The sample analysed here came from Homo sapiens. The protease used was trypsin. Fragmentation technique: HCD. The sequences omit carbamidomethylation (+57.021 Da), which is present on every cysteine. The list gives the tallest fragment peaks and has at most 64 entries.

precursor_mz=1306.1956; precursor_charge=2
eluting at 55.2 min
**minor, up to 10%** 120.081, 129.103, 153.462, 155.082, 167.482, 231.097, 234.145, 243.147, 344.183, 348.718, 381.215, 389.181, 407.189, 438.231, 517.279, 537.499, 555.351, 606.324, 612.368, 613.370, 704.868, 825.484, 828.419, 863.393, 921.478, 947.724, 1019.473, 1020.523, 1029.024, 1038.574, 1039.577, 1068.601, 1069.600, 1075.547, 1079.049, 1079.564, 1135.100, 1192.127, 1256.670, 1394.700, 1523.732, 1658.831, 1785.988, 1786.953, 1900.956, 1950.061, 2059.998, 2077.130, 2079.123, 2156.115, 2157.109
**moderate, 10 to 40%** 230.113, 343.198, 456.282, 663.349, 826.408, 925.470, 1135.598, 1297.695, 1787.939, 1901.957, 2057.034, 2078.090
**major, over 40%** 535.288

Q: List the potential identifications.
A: TQILVGVNKDEGTAFLVYGAPGFSK
How sure: firm
Competing matches: none found

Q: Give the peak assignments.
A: immonium F 120.081, y1-18 129.103, internal-PG 155.082, b2 230.113, y2 234.145, internal-NK 243.147, b3 343.198, y3 381.215, internal-YGAP 389.181, y4 438.231, b4 456.282, y5-18 517.279, y5 535.288, b5 555.351, y6 606.324, b6 612.368, y7 663.349, b14-18(2+) 704.868, b8 825.484, y8 826.408, y9 925.470, y20-17(2+) 1020.523, y20(2+) 1029.024, y10 1038.574, y10 13C 1039.577, b10 1068.601, b21-17(2+) 1079.049, y22(2+) 1135.100, y12 1256.670, prec-17(2+) 1297.695, y16 1658.831, b17 1785.988, y18 1900.956, y20 2057.034, b20 2077.130, y21 2156.115, b21-17 2157.109

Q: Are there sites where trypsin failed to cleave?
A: Missed sites: 1, after K9.

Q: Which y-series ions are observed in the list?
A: y2, y3, y4, y5, y6, y7, y8, y9, y10, y12, y16, y18, y20, y21 and y22.

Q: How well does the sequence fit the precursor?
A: That is an error of +2.8 ppm, since the calculated m/z is 1306.1920.

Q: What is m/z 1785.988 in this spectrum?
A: m/z: 1785.988 | Ion: b17 | Description: the first 17 residues (TQILVGVNKDEGTAFLV), charge 1+